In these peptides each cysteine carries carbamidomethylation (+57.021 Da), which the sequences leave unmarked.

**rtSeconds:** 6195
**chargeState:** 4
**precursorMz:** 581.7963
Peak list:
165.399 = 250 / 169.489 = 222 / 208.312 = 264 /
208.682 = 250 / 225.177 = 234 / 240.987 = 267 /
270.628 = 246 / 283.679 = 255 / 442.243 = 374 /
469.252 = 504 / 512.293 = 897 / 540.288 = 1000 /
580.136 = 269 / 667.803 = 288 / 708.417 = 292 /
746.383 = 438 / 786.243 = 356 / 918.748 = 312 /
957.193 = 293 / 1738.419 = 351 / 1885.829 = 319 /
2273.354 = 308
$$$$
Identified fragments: 469.25 [b5]; 512.29 [a6]; 540.29 [b6]; 746.38 [y6]
Assignment: RTGPGAPVLDSADAAAQFIDSHK - 60%

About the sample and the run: Sample source (organism): Sparus aurata. Digest: trypsin. The instrument was Q Exactive.